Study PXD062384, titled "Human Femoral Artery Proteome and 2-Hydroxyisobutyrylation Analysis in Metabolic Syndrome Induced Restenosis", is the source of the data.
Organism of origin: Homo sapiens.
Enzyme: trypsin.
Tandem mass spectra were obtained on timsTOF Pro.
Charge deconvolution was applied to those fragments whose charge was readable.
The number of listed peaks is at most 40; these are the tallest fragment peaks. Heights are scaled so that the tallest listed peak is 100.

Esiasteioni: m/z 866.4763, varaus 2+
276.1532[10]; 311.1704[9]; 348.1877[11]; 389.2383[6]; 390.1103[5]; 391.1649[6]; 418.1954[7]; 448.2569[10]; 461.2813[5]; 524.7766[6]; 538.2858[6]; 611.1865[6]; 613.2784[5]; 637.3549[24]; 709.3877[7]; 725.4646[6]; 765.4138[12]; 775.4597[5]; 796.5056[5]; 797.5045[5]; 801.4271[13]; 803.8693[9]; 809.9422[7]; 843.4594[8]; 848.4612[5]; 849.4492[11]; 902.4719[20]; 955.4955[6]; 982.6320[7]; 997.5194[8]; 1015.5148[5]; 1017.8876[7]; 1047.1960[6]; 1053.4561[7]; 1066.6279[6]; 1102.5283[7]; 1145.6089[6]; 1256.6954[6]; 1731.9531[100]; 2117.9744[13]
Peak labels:
m/z 276.1532: y2
m/z 311.1704: b3-H2O
m/z 389.2383: y3
m/z 637.3549: y5
m/z 765.4138: y6
m/z 801.4271: y13-NH3++
m/z 809.9422: y13++
m/z 902.4719: y7
m/z 1256.6954: y10
Possible peptides:
#1 LQSFLLQHQTFLEK [99%]
Modified residues: none | Precursor error: +1.4 ppm | Bonds covered: 7 of 13 | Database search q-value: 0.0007 | From protein: Nesprin-1 (SYNE1, Q8NF91) | Location: 7451-7464